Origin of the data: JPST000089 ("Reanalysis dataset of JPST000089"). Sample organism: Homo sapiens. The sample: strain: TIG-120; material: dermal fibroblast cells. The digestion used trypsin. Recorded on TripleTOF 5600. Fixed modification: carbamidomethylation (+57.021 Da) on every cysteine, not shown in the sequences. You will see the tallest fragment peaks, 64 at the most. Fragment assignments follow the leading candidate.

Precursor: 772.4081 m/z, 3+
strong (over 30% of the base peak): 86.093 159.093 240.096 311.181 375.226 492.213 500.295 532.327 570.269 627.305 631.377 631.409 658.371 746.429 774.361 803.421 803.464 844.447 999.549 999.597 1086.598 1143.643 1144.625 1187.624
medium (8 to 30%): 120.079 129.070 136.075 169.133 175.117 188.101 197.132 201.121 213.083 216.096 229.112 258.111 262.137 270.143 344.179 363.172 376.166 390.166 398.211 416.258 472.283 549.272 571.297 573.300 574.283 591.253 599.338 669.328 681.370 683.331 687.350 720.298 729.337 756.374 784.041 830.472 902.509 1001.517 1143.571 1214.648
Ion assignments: 175.12 is y1 +R; 532.33 is y4 +PFI; 746.43 is y6 +DV; 902.51 is y8 +VG; 999.55 is y9 +P; 500.30 is y9^2; 1086.60 is y10 +S; 1214.65 is y12 +AG; 216.10 is b2 +NT; 363.17 is b3 +F; 492.21 is b4 +E; 188.10 is a2; 120.08 is imm(F)
Top hit: NTFEVIPVNSAGSPVGDVPFIR
Confidence: probable
Other candidates: n/a
Mods: none | Calculated mass: 2314.1957 Da | Precursor error: +2.9 ppm | Share of listed intensity explained: 21% | Protein's organism: Homo sapiens | Observed mass: 2314.202 Da | Order not shown by the fragments: N1-T2, V5-S10, A11-G12, V15-G16, D17-V18, P19-I21